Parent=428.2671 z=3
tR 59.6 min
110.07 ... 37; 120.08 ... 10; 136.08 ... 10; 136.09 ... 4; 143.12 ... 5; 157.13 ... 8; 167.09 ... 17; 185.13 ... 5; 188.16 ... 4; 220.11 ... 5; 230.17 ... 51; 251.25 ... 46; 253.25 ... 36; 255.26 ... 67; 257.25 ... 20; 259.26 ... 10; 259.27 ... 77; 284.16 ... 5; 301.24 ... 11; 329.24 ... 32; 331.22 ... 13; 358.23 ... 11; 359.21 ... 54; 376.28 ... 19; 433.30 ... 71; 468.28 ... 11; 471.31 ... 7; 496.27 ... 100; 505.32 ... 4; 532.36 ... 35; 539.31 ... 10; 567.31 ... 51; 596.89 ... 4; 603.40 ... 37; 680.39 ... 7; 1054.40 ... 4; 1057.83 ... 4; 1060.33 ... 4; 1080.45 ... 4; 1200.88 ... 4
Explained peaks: 110.07 = immonium H, 157.13 = internal AL-CO, 185.13 = internal AL, 230.17 = intact tag, 284.16 = b3²⁺, 331.22 = a1, 359.21 = b1, 376.28 = y1, 433.30 = y2, 468.28 = a2, 496.27 = b2, 532.36 = y3, 539.31 = a3, 567.31 = b3, 603.40 = y4, 680.39 = b4
Possible peptides:
1. [+229.1629]-EHALAVGK[+229.1629], secure, 99%
Modifications: a TMT 6/10/11-plex tag on the N-terminus and a TMT 6/10/11-plex tag on K8 | Theoretical neutral mass: 1281.7811 Da | Precursor mass error: -1.2 ppm | Bond coverage: 7 of 7 | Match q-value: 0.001 | Measured neutral mass: 1281.779 Da

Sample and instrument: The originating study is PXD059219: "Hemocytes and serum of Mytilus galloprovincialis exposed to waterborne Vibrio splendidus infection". Origin (species): Mytilus galloprovincialis. The sample: run type: fraction series; material: hemocytes; tmt mix: 5 control and 5 Vibrio splendidus infected pools; fraction: high pH fraction 5. Protein digestion was performed with trypsin. Acquisition instrument: LTQ Orbitrap Elite.